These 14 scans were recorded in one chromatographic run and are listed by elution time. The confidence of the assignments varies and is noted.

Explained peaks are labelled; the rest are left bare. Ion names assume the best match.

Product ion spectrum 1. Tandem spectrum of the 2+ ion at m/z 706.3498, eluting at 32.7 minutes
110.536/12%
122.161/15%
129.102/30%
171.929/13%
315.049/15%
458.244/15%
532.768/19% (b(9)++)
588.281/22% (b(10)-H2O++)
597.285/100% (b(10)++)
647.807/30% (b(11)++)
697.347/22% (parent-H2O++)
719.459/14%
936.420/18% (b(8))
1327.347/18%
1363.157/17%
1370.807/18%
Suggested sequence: KAQHNENNKETV, 90%

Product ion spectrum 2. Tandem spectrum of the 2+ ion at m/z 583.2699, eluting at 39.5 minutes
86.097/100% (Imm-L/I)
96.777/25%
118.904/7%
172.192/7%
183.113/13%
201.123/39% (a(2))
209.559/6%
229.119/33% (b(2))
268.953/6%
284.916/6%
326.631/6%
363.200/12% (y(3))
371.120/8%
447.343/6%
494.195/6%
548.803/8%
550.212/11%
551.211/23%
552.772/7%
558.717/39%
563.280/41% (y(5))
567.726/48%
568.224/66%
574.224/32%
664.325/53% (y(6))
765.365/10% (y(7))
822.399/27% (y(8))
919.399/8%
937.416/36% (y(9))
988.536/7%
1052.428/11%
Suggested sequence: LDDGTTAESTR, 99%

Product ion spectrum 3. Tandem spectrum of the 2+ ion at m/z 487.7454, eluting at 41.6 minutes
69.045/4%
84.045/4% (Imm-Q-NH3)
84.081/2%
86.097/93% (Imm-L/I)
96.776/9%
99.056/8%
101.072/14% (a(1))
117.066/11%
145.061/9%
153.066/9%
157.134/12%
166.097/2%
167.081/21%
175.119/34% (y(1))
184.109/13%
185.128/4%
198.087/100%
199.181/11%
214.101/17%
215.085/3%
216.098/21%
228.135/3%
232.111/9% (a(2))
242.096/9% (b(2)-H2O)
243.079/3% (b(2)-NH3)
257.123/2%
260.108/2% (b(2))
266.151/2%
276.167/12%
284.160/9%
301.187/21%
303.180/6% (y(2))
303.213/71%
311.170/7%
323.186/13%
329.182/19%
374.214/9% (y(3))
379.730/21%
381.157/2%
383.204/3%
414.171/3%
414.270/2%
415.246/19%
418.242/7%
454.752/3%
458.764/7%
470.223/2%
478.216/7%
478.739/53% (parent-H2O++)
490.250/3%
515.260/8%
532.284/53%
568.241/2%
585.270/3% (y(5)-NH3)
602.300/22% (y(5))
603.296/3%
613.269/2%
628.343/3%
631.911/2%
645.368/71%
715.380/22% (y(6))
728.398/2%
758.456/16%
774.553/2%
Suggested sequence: QMLNNAQR, 98%
Probably co-isolated: GSALINDKR/2 at m/z 487.27, with b(2) 145.06, b(3) 216.10, y(2) 303.21, b(4) 329.18, y(3) 418.24, y(4) 532.28, y(5) 645.37, y(6) 758.46

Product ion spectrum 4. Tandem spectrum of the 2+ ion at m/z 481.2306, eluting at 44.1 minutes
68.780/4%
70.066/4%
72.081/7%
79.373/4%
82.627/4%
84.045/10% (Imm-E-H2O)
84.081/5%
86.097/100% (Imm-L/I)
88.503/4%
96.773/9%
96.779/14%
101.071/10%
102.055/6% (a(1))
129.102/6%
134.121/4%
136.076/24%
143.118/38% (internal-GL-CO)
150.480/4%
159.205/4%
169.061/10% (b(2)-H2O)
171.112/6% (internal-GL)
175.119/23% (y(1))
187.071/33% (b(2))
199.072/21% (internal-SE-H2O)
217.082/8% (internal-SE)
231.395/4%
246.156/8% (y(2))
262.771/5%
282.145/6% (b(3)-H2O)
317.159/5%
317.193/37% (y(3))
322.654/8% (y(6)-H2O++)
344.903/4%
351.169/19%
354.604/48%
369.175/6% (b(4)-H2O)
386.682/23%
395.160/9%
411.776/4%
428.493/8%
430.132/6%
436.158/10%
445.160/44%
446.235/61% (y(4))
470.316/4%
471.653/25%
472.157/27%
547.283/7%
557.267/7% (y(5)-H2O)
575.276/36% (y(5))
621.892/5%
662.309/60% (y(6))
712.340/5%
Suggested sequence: EGLSEEAAR, 99%

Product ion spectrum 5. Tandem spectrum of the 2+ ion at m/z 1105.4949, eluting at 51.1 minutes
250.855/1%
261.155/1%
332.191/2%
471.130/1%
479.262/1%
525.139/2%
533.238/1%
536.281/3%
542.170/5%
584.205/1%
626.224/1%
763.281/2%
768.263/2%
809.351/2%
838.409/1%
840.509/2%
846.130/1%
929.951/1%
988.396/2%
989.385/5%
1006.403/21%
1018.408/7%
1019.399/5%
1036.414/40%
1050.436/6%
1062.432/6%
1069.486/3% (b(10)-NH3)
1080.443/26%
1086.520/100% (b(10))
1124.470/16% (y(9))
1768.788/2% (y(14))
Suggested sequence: TSVPGIWQGC[Carbamidomethyl]EEDGVEYQR, 60%

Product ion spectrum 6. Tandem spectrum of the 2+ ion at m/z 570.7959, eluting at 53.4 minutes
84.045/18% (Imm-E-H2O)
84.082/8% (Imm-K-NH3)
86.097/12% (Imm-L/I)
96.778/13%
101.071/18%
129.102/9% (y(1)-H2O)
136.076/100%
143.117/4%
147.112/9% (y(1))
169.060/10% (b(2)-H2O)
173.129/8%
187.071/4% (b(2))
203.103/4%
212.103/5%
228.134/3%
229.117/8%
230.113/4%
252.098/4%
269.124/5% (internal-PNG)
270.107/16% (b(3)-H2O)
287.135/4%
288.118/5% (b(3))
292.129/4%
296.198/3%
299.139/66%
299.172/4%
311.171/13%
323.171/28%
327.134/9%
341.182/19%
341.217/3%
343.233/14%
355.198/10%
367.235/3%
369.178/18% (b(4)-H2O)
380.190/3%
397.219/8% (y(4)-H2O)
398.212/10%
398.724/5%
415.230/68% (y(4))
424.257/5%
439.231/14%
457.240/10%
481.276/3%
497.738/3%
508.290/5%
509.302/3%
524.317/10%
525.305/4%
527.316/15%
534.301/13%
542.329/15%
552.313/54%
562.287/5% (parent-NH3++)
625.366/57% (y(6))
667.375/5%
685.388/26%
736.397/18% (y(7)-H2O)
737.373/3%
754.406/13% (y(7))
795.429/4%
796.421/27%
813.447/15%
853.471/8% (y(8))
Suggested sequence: EGTVEPLPNGK, 99%
Probably co-isolated: YYQGTPSPVK/2 at m/z 570.29, with b(2) 327.13, y(3) 343.23, y(5) 527.32, y(7) 685.39, y(8) 813.45

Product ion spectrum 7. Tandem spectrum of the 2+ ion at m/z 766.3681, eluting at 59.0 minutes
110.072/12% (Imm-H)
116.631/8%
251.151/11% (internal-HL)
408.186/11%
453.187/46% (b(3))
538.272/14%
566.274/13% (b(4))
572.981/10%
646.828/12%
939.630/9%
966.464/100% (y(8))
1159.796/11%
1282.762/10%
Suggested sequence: WEHLPPDQQPER, 60%

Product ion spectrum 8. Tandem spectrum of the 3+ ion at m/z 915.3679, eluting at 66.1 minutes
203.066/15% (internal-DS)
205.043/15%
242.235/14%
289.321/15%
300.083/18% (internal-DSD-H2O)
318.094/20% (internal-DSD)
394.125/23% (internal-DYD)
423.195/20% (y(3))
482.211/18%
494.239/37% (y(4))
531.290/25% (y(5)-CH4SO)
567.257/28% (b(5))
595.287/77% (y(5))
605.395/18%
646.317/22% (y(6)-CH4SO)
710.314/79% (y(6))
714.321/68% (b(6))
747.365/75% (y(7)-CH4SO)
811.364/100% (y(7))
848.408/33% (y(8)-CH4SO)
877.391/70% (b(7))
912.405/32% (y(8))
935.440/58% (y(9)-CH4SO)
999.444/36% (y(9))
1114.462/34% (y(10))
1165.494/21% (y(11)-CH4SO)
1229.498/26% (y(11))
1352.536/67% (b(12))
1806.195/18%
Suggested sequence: VDTHNFYGTDSDYDDSTTDTATM[Oxidation]R, 99%

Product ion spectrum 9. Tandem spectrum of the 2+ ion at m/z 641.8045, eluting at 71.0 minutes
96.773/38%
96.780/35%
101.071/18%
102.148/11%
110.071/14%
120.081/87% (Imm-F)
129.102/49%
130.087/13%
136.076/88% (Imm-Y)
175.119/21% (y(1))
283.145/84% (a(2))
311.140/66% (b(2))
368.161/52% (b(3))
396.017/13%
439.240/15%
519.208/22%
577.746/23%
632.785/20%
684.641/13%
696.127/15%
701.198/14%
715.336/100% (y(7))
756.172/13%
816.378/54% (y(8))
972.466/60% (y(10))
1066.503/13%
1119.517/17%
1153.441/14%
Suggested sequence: YFGVTPGEDAAR, 90%

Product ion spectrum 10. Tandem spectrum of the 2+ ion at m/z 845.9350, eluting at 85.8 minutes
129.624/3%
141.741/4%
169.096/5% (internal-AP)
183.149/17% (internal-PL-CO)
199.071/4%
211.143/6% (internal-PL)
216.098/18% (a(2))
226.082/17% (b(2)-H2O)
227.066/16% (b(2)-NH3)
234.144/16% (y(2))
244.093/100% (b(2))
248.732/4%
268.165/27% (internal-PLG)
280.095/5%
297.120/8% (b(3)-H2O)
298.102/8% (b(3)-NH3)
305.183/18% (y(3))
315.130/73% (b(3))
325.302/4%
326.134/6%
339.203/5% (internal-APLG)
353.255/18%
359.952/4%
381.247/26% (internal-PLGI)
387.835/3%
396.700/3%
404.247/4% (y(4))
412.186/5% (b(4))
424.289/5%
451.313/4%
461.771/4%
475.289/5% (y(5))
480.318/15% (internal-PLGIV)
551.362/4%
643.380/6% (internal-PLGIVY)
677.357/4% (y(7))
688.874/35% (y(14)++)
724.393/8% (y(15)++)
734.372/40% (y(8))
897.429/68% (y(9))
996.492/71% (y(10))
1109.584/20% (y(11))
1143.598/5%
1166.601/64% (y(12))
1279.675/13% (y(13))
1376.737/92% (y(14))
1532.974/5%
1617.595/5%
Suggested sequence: NEAPLGIVYGSDAVASK, 99%

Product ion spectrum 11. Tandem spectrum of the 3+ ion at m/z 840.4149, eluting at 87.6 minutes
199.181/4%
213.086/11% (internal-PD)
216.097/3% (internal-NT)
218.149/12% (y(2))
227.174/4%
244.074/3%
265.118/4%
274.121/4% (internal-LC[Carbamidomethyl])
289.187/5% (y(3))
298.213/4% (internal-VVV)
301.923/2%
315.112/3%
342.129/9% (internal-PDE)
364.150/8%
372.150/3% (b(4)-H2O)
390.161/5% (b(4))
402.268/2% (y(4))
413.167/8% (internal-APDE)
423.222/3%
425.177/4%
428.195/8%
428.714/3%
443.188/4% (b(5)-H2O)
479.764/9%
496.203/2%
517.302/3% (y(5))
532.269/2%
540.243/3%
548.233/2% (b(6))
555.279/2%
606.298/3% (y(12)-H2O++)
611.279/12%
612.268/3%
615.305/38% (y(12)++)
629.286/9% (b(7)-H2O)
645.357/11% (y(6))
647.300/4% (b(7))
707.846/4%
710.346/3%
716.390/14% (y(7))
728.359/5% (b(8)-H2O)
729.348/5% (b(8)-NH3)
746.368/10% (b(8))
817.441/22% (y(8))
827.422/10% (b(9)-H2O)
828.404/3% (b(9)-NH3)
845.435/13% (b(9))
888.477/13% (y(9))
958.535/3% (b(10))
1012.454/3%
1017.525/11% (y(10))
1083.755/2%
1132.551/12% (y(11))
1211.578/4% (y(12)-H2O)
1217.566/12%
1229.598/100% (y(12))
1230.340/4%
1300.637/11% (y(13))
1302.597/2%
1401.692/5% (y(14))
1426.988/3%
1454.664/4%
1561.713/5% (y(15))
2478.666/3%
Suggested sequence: SSNTASVVVLC[Carbamidomethyl]TAPDEATAQDLAAK, 99%

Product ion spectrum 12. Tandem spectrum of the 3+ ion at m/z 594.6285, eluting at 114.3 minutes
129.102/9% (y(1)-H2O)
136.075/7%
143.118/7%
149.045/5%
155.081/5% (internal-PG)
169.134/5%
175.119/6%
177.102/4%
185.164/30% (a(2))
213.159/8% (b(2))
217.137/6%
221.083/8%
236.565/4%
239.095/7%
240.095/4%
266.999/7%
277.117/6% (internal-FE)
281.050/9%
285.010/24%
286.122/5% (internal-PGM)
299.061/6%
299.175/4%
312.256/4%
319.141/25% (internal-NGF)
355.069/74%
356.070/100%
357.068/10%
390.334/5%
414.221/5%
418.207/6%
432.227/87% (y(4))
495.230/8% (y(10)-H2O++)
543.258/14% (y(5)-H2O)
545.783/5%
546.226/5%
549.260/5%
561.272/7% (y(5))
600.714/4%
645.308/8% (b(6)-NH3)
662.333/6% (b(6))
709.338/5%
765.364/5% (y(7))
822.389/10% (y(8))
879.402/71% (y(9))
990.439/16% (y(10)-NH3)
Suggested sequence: VINGFMIQGGGFEPGMK, 90%

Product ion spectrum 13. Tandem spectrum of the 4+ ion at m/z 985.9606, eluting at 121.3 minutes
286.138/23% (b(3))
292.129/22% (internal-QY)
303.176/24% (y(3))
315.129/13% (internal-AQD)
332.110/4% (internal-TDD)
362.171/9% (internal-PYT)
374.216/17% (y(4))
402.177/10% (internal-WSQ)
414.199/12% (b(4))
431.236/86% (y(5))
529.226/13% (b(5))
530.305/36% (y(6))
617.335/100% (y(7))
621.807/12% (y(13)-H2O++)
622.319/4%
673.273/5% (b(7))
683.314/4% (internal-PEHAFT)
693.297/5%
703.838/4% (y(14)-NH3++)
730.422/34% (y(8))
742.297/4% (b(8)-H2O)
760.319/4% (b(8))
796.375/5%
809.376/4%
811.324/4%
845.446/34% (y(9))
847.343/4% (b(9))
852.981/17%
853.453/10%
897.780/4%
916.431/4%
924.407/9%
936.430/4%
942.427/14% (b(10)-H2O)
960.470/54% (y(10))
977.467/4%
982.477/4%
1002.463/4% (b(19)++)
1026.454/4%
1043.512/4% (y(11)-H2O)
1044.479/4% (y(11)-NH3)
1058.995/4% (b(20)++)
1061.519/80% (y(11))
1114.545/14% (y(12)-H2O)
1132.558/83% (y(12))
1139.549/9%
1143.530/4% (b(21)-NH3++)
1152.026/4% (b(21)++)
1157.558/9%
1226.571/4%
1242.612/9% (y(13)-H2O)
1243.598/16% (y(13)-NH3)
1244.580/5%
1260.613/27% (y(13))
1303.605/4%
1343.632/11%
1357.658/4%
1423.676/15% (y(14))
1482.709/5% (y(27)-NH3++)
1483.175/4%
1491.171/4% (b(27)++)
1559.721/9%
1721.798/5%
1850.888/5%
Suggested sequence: DVAQDGSSSLPYTPEHAFTLWSQYQATDDISVGAGAR, 99%

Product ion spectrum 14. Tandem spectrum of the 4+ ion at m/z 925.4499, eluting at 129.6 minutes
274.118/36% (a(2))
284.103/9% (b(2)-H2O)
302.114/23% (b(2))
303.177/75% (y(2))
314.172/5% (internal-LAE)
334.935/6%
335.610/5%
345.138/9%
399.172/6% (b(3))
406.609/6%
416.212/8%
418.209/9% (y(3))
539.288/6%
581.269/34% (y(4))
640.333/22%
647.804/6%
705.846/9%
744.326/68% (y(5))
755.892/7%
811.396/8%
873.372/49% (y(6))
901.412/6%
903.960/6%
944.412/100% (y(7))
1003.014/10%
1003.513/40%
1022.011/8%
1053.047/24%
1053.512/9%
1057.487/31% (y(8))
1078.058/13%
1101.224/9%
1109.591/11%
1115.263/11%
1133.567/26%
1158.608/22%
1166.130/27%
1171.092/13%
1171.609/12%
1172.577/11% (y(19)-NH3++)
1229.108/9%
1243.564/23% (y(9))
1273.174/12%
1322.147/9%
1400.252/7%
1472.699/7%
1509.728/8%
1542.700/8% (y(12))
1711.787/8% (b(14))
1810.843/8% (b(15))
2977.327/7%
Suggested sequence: DWPFFSTRLGMLEMVFAKADLWLAEYYDQR, 90%

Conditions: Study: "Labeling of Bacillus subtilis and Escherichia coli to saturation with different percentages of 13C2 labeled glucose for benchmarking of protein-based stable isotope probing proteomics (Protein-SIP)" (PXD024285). The study covers Escherichia coli and Bacillus subtilis subsp. subtilis 6051-HGW. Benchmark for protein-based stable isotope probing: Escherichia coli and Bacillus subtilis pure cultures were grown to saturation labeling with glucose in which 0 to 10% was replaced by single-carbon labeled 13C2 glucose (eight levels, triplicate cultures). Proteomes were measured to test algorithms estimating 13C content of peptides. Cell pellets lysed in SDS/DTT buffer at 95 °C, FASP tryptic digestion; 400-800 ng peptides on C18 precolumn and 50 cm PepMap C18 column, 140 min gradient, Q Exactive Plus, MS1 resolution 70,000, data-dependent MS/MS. Experimental condition: strain: K12; material: cells; medium: M9 minimal medium with glucose; treatment: glucose-2-13C labeling; dose: 0% 13C2 glucose (natural abundance). The digestion used trypsin. Recorded with HCD fragmentation (instrument: Q Exactive Plus).